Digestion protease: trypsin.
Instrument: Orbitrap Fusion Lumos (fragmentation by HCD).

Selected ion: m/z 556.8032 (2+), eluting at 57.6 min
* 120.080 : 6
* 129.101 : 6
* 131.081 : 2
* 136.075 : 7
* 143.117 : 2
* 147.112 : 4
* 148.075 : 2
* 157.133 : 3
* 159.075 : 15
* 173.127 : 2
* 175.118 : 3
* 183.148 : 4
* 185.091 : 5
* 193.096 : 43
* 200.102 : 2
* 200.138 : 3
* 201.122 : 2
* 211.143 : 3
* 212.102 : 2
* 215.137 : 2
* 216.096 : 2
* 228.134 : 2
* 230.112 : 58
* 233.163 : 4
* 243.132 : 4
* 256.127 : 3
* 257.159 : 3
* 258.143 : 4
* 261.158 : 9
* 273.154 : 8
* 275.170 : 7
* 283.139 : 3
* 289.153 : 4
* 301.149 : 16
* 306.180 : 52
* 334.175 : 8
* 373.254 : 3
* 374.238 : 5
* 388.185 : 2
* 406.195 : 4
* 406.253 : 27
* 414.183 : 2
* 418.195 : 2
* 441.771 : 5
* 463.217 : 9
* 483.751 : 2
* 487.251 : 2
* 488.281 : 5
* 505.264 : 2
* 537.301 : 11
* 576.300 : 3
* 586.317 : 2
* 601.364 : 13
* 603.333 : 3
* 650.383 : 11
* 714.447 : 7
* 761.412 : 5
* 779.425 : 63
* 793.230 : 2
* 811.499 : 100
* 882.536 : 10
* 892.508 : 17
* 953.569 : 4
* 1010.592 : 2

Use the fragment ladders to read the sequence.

The precursor at m/z 556.8032 with charge 2+ has a neutral mass of 1111.592 Da.

Stepping through the y ions from the C-terminus, beginning from water plus a proton (19.018):
y1 147.112: +128.094 = K
y2 275.170: +128.058 = Q
y3 374.238: +99.068 = V
y4 537.301: +163.063 = Y
y5 650.383: +113.082 = L/I
y6 779.425: +129.042 = E
y7 892.508: +113.083 = L/I
From the last y ion up to MH+: 220.09 = Y with the terminal +57.02

Stepping through the b ions from the N-terminus, beginning from a proton (1.007):
b2 334.175: +333.168 = a gap (could be F + W, in either order)
b3 463.217: +129.042 = E
b4 576.300: +113.083 = L/I

The match is the peptide [Carbamidomethyl]-YIEIYVQK. Its calculated mass is 1111.591 Da. These steps cannot tell L from I.

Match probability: 0.85
Ion assignments: y1-H2O (129.101), imm(Y) (136.075), y1 (147.112), a1 (193.096), internal-VQ-CO (200.138), internal-IE-CO (215.137), internal-VQ (228.134), internal-IE (243.132), y2-H2O (257.159), y2-NH3 (258.143), y2 (275.170), a2 (306.180), b2 (334.175), y3 (374.238), internal-EIY-H2O (388.185), internal-EIY (406.195), b3 (463.217), internal-EIYV (505.264), y4 (537.301), b4 (576.300), y5 (650.383), y6-H2O (761.412), y6 (779.425), y7 (892.508)